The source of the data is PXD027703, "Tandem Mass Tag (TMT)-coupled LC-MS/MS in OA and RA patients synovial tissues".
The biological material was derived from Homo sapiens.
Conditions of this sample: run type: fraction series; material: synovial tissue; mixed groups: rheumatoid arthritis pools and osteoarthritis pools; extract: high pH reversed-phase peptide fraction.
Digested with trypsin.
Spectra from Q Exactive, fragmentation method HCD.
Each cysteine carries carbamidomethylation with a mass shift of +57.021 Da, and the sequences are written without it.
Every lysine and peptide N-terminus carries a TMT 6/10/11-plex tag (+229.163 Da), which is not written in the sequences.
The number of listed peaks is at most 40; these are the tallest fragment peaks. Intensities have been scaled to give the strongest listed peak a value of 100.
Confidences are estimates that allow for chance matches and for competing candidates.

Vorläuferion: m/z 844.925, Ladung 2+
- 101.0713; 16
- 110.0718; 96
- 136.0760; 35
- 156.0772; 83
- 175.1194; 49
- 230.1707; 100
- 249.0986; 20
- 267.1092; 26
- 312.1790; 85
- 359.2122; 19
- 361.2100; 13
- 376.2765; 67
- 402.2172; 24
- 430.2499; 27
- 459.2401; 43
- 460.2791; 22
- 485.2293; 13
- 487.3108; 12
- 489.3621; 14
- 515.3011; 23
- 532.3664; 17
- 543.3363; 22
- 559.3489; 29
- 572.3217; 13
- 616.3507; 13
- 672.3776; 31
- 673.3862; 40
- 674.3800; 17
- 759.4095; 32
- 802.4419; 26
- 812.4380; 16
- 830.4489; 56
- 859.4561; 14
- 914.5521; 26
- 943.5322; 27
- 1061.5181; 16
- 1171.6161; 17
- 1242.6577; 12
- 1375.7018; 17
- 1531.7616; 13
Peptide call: EAIESAIGGNAYQH, 99%
Chemical formula: C70[13C]4H114N19[15N]O25 | Intensity explained: 50% | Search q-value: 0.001 | Precursor neutral mass: 1687.835 Da | Residues the ladder does not order: G8-N10, Y12-Q13
Ions assigned: 156.0772 = y1, 359.2122 = b1, 430.2499 = b2, 543.3363 = b3, 672.3776 = b4, 759.4095 = b5, 830.4489 = b6, 943.5322 = b7, 1171.6161 = b10, 1242.6577 = b11, 267.1092 = y2-NH3, 812.4380 = b6-H2O, 101.0713 = imm Q, 110.0718 = imm H, 136.0760 = imm Y, 230.1707 = cleaved tag